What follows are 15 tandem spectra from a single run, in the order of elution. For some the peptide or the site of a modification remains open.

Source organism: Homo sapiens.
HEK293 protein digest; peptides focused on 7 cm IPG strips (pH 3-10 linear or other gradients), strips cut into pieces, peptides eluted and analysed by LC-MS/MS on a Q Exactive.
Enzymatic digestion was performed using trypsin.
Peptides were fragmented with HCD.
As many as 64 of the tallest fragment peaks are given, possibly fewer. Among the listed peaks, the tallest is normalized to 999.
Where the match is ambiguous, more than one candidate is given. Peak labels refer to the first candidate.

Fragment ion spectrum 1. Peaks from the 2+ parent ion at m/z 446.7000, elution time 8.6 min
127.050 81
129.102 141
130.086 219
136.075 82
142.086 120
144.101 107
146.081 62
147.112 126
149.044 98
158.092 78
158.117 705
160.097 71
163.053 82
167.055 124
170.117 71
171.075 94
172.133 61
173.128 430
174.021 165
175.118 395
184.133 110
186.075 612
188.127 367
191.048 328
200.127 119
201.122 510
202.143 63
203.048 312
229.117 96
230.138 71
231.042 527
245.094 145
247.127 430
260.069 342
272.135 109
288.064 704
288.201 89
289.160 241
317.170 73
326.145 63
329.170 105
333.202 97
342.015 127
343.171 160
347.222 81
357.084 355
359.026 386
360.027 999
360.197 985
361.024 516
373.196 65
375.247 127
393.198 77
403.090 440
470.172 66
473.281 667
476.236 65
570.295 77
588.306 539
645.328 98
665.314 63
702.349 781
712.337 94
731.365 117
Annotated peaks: y3 at 360.197 | y7 at 702.349 | y4 at 473.281 | y5 at 588.306 | y1 at 175.118 | b1 at 191.048 | y2 at 289.160 | y3-17 at 343.171 | y2-17 at 272.135 | y6 at 645.328 | a1 at 163.053 | y1-17 at 158.092 | y5-18 at 570.295
Proposed peptide: [Carbamyl]-M[Oxidation]GGDIANR (confidence 0.99)

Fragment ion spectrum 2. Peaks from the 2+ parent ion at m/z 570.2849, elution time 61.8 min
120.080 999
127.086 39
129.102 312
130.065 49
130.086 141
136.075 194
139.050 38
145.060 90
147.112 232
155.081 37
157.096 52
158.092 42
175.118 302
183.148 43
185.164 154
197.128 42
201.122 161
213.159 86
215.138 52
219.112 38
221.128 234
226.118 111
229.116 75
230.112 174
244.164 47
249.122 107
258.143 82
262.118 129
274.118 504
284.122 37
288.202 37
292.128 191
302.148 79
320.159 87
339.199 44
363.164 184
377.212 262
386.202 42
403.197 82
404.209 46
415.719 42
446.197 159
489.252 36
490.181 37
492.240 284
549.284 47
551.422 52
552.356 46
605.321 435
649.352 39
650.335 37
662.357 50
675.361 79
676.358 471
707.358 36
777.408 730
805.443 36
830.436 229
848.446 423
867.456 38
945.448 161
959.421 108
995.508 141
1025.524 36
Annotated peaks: Imm-F at 120.080 | y7 at 777.408 | b2-18 at 274.118 | y6 at 676.358 | y5 at 605.321 | y8 at 848.446 | y1 at 175.118 | y4 at 492.240 | y3 at 377.212 | y8-18 at 830.436 | b2 at 292.128 | b3 at 363.164 | int. LD-28 at 201.122 | b4-18 at 446.197 | y9 at 995.508 | b1 at 145.060 | int. FAT at 320.159 | int. FAT-18 at 302.148 | int. LD at 229.116 | y1-17 at 158.092 | y8-18^2+ at 415.719 | int. FA at 219.112 | y9-18^2+ at 489.252
Proposed peptide: [Carbamyl]-TFATALDTTR (confidence 0.99)

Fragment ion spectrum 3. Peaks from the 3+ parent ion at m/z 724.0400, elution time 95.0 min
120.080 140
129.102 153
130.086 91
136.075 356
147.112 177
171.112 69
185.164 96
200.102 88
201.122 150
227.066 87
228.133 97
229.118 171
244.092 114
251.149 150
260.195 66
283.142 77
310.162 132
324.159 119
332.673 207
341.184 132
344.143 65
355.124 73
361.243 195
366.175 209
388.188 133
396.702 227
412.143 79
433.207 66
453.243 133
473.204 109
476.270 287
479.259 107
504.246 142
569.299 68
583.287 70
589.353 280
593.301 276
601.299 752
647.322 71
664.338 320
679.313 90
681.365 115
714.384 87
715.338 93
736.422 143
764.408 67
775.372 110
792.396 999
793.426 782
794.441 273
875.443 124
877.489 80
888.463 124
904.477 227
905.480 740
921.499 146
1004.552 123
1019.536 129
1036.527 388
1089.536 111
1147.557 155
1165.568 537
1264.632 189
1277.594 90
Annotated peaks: b7 at 792.396 | b8 at 905.480 | y10 at 1165.568 | y9 at 1036.527 | b6 at 664.338 | y4 at 476.270 | y5 at 589.353 | b5 at 593.301 | y8-17 at 904.477 | b7^2+ at 396.702 | b3 at 366.175 | b6^2+ at 332.673 | y3 at 361.243 | y11 at 1264.632 | y1 at 147.112 | int. DI at 229.118 | y10-18 at 1147.557 | y1-18 at 129.102 | int. DI-28 at 201.122 | b2 at 251.149 | y8 at 921.499 | y6 at 736.422 | Imm-F at 120.080 | b7-17^2+ at 388.188 | b8^2+ at 453.243 | b9 at 1004.552 | b6-17^2+ at 324.159 | int. DQ at 244.092 | b7-17 at 775.372 | b4 at 479.259 | int. IN at 228.133 | y1-17 at 130.086 | int. AQ at 200.102 | a8 at 877.489 | y10^2+ at 583.287 | int. GFLD at 433.207 | y2 at 260.195 | int. VED at 344.143
Proposed peptide: LHDINAQLVEDQGFLDTLK selected as M+1 (confidence 0.90)

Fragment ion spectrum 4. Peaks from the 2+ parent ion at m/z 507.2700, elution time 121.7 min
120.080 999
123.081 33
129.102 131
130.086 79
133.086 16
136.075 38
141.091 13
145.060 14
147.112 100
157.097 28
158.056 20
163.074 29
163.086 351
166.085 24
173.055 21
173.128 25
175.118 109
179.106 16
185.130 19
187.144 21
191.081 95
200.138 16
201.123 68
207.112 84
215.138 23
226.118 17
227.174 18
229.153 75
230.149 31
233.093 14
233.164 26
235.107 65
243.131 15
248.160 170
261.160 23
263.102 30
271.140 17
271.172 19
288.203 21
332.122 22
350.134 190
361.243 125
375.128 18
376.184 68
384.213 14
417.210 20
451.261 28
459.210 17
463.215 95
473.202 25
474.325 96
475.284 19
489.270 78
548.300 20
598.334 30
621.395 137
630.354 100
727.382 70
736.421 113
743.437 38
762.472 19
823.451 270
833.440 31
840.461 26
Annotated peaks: Imm-F at 120.080 | a1 at 163.086 | y7 at 823.451 | int. SDF at 350.134 | y2 at 248.160 | y5 at 621.395 | y1-18 at 129.102 | y3 at 361.243 | y6 at 736.421 | y1 at 147.112 | y4 at 474.325 | b1 at 191.081 | int. SDFL at 463.215 | y1-17 at 130.086 | int. DFLL at 489.270 | y4-17^2+ at 229.153 | int. DFL at 376.184 | int. DF-28 at 235.107 | y2-18 at 230.149 | int. DF at 263.102 | int. FL-28 at 233.164 | int. LT at 215.138 | int. FL at 261.160 | int. SDF-18 at 332.122 | int. LT-28 at 187.144 | b3-18 at 375.128 | int. LL at 227.174
Proposed peptide: [Carbamyl]-FSDFLLTK (confidence 0.90)

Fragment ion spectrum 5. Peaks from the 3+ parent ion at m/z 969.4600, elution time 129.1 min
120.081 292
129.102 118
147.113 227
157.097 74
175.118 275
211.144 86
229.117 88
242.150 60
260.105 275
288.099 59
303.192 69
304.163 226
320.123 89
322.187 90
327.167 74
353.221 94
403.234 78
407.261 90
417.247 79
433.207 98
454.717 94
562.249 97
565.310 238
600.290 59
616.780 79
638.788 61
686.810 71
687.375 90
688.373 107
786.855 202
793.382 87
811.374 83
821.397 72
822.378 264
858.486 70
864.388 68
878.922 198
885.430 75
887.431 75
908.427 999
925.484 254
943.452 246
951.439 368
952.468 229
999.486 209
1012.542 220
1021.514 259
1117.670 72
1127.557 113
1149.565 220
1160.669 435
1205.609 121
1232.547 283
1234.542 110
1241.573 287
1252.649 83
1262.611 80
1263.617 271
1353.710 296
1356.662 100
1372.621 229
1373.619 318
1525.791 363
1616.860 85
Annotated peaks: y7 at 908.427 | b11 isotope at 1373.619 | Imm-F at 120.081 | y1 at 175.118 | b14^2+ at 822.378 | y8 at 1021.514 | y4 at 565.310 | b11 at 1372.621 | y9 at 1149.565 | b17^2+ at 999.486 | b13^2+ at 786.855 | b15^2+ at 878.922 | y20^2+ at 1205.609 | y7^2+ at 454.717 | y6 at 811.374 | b11^2+ at 686.810
Proposed peptide: DQHDTFFLRDPAEALQLPMDYVQR selected as M+1 (confidence 0.90)

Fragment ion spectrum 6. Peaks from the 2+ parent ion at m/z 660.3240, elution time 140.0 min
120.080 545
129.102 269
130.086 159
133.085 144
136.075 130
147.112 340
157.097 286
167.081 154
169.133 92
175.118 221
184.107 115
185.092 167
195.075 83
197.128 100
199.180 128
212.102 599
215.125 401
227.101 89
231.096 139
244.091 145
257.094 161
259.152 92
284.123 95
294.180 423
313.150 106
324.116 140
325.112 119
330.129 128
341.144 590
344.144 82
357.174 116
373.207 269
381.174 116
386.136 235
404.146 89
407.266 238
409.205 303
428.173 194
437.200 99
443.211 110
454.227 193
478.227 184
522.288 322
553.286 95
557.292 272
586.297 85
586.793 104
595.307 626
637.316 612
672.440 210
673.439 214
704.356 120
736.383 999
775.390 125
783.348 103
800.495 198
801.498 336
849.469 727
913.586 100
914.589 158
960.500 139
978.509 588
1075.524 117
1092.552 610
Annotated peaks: y6 at 736.383 | y7 at 849.469 | y10^2+ at 595.307 | y5 at 637.316 | y9 at 1092.552 | int. PN at 212.102 | int. PNE at 341.144 | y8 at 978.509 | Imm-F at 120.080 | y2 at 294.180 | y1 at 147.112 | y4 at 522.288 | y1-18 at 129.102 | y3 at 407.266 | int. PNEL at 454.227 | y1-17 at 130.086 | int. NE at 244.091 | y8-18 at 960.500 | int. VDD at 330.129 | b3-17 at 325.112 | y9-17 at 1075.524 | int. NEL at 357.174 | int. PN-28 at 184.107 | int. LVDD at 443.211 | y10-17^2+ at 586.793 | y10-18^2+ at 586.297 | int. DDL at 344.144
Proposed peptide: [Carbamyl]-SPNELVDDLFK (confidence 0.99)

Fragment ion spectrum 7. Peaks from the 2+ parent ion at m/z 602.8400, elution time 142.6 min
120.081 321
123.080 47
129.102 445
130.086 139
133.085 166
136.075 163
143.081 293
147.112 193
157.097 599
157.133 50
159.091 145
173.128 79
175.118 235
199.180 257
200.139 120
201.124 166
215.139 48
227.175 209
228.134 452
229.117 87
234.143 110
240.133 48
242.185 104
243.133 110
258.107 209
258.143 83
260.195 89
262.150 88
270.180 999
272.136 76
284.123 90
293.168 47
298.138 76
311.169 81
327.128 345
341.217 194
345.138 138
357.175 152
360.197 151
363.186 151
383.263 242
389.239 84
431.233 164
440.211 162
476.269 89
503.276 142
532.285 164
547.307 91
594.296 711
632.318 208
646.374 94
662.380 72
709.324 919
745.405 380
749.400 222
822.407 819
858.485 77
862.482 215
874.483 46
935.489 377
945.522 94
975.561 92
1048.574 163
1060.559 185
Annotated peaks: b2 at 270.180 | y6 at 709.324 | y7 at 822.407 | y5 at 594.296 | b1 at 157.097 | a1 at 129.102 | y8 at 935.489 | int. AA at 143.081 | int. LL-28 at 199.180 | b3 at 383.263 | y1 at 175.118 | int. LL at 227.175 | int. LD-28 at 201.124 | y4 at 431.233 | y9 at 1048.574 | Imm-Y at 136.075 | y3 at 360.197 | a2 at 242.185 | int. LD at 229.117 | y2-17 at 272.136
Proposed peptide: [Carbamyl]-LLLLDYAANR (confidence 0.90)

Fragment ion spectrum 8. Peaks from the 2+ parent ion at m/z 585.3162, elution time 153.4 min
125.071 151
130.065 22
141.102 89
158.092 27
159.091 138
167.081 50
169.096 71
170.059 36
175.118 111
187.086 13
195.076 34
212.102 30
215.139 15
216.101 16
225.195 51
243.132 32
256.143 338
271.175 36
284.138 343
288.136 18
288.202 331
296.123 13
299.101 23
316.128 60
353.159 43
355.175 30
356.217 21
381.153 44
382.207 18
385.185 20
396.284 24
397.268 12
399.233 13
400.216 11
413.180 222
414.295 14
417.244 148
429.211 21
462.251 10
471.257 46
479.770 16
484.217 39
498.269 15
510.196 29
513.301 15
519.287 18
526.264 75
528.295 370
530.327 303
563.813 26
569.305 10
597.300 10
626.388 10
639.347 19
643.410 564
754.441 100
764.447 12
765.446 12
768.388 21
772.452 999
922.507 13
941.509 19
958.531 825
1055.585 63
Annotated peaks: y6 at 772.452 | y7 at 958.531 | y5 at 643.410 | y8^2+ at 528.295 | int. PW at 284.138 | int. PW-28 at 256.143 | y2 at 288.202 | y4 at 530.327 | int. PWE at 413.180 | y3 at 417.244 | Imm-W at 159.091 | y1 at 175.118 | y6-18 at 754.441 | int. PWEL at 526.264 | y8 at 1055.585 | int. WE at 316.128 | y7-17^2+ at 471.257 | y2-17 at 271.175 | int. EL at 243.132 | b2 at 212.102 | y1-17 at 158.092 | int. ELL at 356.217 | int. WEL at 429.211 | int. PWELLE at 768.388 | y7-17 at 941.509 | int. PWELL at 639.347 | y8-18^2+ at 519.287 | int. WE-28 at 288.136 | y7^2+ at 479.770 | y4-17 at 513.301 | int. EL-28 at 215.139 | y3-18 at 399.233 | y3-17 at 400.216 | y5-17 at 626.388
Proposed peptide: [Carbamyl]-APWELLELR (confidence 0.99)

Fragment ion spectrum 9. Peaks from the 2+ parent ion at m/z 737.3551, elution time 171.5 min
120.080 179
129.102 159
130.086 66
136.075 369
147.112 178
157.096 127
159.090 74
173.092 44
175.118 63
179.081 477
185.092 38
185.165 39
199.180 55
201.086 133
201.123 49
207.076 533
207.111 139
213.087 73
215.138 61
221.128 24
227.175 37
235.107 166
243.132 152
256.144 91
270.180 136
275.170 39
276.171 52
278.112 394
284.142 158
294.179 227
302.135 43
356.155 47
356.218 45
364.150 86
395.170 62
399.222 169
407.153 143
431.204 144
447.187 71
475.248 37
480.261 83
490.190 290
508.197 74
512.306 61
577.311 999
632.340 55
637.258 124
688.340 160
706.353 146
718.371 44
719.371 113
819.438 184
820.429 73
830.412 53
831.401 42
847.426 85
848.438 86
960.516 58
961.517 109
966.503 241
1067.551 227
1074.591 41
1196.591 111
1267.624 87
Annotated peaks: y4 at 577.311 | b1 at 207.076 | a1 at 179.081 | b2 at 278.112 | Imm-Y at 136.075 | b4-18 at 490.190 | y7 at 966.503 | y2 at 294.179 | y8 at 1067.551 | y6 at 819.438 | Imm-F at 120.080 | y1 at 147.112 | y5-18 at 688.340 | y1-18 at 129.102 | int. LE at 243.132 | y5 at 706.353 | int. PWF at 431.204 | b3 at 407.153 | int. AE at 201.086 | b5-18 at 637.258 | y9 at 1196.591 | y10 at 1267.624 | y3 at 480.261 | b4 at 508.197 | Imm-W at 159.090 | y1-17 at 130.086 | int. LE-28 at 215.138 | y2-18 at 276.171 | int. AE-28 at 173.092 | int. AET at 302.135
Proposed peptide: [Carbamyl]-YAETFLEPWFK (confidence 0.99)

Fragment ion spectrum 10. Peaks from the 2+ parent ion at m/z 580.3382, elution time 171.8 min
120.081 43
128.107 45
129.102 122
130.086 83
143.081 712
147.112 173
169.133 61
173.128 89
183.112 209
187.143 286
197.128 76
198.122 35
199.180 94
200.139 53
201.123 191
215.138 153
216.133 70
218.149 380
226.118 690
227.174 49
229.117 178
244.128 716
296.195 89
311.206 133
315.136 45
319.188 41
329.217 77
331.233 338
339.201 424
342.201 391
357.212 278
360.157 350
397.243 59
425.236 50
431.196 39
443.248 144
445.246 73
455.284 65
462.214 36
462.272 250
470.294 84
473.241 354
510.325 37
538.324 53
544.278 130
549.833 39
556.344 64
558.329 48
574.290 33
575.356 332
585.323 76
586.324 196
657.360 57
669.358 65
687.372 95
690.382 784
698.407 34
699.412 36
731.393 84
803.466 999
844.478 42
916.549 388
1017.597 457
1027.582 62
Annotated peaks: y7 at 803.466 | y6 at 690.382 | b2 at 244.128 | b1 at 143.081 | b2-18 at 226.118 | y9 at 1017.597 | b3-18 at 339.201 | int. LLD at 342.201 | y8 at 916.549 | y2 at 218.149 | int. LDLM at 473.241 | int. DLM at 360.157 | y3 at 331.233 | y5 at 575.356 | int. TL-28 at 187.143 | b3 at 357.212 | y4 at 462.272 | y2-17 at 201.123 | int. LD at 229.117 | y1 at 147.112 | int. TL at 215.138 | int. TLLD at 443.248 | y1-18 at 129.102 | int. LL-28 at 199.180 | b4 at 470.294 | y1-17 at 130.086 | a3 at 329.217 | b5 at 585.323 | int. TL-18 at 197.128 | y4-17 at 445.246 | a2 at 216.133 | int. LLDL at 455.284 | y2-18 at 200.139 | int. LL at 227.174 | y5-17 at 558.329 | b6 at 698.407
Proposed peptide: [Carbamyl]-VTLLDLMIAK (confidence 0.99)

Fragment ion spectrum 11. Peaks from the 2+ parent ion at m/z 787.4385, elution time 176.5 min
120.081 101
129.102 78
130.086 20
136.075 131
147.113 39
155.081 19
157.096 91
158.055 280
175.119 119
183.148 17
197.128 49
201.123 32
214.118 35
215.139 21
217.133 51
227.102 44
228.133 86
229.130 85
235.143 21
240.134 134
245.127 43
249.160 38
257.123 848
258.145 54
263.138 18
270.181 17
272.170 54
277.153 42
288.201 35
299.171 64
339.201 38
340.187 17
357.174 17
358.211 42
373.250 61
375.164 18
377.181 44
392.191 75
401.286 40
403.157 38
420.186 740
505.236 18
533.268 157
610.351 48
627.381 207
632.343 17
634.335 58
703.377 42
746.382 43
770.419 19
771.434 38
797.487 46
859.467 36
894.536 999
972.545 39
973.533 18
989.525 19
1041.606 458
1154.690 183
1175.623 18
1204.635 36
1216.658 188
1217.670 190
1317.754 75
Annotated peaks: y8 at 894.536 | b2 at 257.123 | b3 at 420.186 | y9 at 1041.606 | b1 at 158.055 | y5 at 627.381 | y10 at 1154.690 | b4 at 533.268 | Imm-Y at 136.075 | y1 at 175.119 | Imm-F at 120.081 | a2 at 229.130 | a3 at 392.191 | y11 at 1317.754 | int. FP-28 at 217.133 | y5-17 at 610.351 | y7 at 797.487 | int. PE at 227.102 | int. FP at 245.127 | int. YL at 277.153 | int. LFP at 358.211 | y3 at 401.286 | int. YL-28 at 249.160 | b3-17 at 403.157 | y2 at 288.201 | int. VY-28 at 235.143 | int. PG at 155.081 | int. VY at 263.138 | int. IPE at 340.187
Proposed peptide: [Carbamyl]-NVYLFPGIPELLR (confidence 0.99)

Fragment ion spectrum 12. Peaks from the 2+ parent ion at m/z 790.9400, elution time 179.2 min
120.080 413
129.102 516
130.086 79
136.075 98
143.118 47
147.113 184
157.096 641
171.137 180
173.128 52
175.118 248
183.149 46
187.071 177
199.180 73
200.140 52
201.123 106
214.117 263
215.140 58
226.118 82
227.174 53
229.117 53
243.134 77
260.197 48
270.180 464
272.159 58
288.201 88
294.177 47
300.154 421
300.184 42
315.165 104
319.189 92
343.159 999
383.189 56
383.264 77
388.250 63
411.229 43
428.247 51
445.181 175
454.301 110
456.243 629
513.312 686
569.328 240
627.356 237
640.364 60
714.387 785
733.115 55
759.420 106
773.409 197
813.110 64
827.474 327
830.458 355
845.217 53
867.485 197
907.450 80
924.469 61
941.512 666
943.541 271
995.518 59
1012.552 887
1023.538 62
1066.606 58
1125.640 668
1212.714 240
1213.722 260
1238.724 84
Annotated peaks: b3 at 343.159 | y9 at 1012.552 | y6 at 714.387 | y4 at 513.312 | y10 at 1125.640 | y8 at 941.512 | b1 at 157.096 | b4 at 456.243 | a1 at 129.102 | int. GEI at 300.154 | y7 at 827.474 | b2 at 214.117 | y1 at 175.118 | b5 at 569.328 | y5 at 627.356 | b8 at 867.485 | int. GE at 187.071 | int. LS at 201.123 | a3 at 315.165 | y2 at 288.201 | y11 at 1238.724 | int. PQ at 226.118 | int. EI at 243.134 | int. IL-28 at 199.180 | b6 at 640.364 | y9-17 at 995.518 | int. EI-28 at 215.140 | int. IL at 227.174 | int. LS-28 at 173.128 | a4 at 428.247
Proposed peptide: [Carbamyl]-LGEILANLSNPQLR (confidence 0.99)

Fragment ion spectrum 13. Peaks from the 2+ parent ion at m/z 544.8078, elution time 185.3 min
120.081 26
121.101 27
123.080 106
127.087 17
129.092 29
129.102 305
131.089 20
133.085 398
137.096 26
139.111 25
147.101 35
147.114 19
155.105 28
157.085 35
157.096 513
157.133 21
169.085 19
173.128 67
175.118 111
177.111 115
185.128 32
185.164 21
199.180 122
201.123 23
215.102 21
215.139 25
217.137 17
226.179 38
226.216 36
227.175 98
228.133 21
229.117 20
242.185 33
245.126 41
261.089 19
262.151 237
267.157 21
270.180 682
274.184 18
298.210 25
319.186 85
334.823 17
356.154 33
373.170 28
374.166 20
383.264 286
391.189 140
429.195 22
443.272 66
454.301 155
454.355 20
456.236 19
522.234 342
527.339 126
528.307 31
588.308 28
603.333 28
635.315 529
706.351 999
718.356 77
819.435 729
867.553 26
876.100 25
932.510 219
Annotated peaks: y6 at 706.351 | y7 at 819.435 | b2 at 270.180 | y5 at 635.315 | b1 at 157.096 | y4 at 522.234 | a1 at 129.102 | b3 at 383.264 | y2 at 262.151 | b4 at 454.301 | y3 at 391.189 | int. LL-28 at 199.180 | y1 at 175.118 | int. LL at 227.175 | y2-17 at 245.126 | a2 at 242.185 | int. LA at 185.128 | int. LLA at 298.210 | int. LA-28 at 157.133 | y3-17 at 374.166 | int. ME at 261.089
Proposed peptide: [Carbamyl]-LLLAIMESR (confidence 0.70); [Carbamyl]-LLLALMESR (confidence 0.30)
The I/L forms fit the peaks equally well.

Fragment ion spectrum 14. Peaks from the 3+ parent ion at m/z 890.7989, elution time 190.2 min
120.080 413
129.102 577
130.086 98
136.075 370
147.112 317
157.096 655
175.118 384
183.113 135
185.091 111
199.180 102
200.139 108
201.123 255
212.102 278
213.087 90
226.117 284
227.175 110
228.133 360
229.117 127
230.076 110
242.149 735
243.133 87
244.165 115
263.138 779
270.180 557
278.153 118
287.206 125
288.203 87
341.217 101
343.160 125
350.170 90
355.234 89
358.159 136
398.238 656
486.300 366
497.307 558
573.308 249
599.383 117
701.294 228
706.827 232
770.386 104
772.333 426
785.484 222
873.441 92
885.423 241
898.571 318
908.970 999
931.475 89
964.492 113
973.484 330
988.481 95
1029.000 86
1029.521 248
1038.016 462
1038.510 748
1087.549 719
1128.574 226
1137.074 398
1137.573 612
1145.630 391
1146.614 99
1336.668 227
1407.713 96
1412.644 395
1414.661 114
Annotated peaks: y16^2+ at 908.970 | y18^2+ isotope at 1038.510 | int. LQ at 242.149 | y19^2+ at 1087.549 | b3 at 398.238 | b1 at 157.096 | y20^2+ isotope at 1137.573 | a1 at 129.102 | b4 at 497.307 | b2 at 270.180 | y18^2+ at 1038.016 | Imm-F at 120.080 | y20^2+ at 1137.074 | int. QV at 228.133 | y17^2+ at 973.484 | y1 at 147.112 | int. PQ at 226.117 | int. VE-28 at 201.123 | y11 at 1336.668 | y20-17^2+ at 1128.574 | int. VEE at 358.159 | int. VE at 229.117 | y2 at 278.153 | y17-18^2+ at 964.492 | int. QV-28 at 200.139 | int. LQV at 341.217 | y1-17 at 130.086 | y12 at 1407.713 | y18-18^2+ at 1029.000
Proposed peptide: [Carbamyl]-LLQVVEEPQALAAFLRDEQAQMK (confidence 0.99)

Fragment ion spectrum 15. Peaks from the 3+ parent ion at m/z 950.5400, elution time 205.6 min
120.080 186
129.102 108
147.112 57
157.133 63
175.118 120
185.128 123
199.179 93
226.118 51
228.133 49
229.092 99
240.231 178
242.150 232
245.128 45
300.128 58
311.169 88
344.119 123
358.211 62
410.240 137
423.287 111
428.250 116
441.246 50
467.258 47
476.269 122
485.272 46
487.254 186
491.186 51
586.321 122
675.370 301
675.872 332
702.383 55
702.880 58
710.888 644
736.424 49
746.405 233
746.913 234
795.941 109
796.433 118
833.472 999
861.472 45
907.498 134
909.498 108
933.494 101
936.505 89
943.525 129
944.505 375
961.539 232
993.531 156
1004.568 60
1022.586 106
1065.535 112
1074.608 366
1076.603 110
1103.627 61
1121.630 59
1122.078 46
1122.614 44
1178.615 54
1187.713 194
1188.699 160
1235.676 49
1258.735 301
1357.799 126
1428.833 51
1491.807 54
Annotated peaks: y7 at 833.472 | y8-17 at 944.505 | y9 at 1074.608 | y11 at 1258.735 | b3 at 242.150 | y8 at 961.539 | y10 at 1187.713 | int. PFLE at 487.254 | Imm-F at 120.080 | b5-18 at 410.240 | y8-18 at 943.525 | y12 at 1357.799 | b2 at 185.128 | int. PFLEV at 586.321 | y4 at 476.269 | b9 at 796.433 | b5 at 428.250 | y1-18 at 129.102 | b10 at 909.498 | b11 at 1022.586 | int. NN at 229.092 | b4-18 at 311.169 | a2 at 157.133 | int. PFL at 358.211 | b12-18 at 1103.627 | b11-18 at 1004.568 | int. NNA at 300.128 | y1 at 147.112 | b16 at 1491.807 | y13 at 1428.833 | int. QP at 226.118 | int. LVNN at 441.246 | b13 at 1235.676 | y6 at 736.424 | b6-18 at 467.258 | b6 at 485.272 | int. PF at 245.128
Proposed peptide: ALGSVGPVDLLVNNAAVALLQPFLEVTK selected as M+1 (confidence 0.90)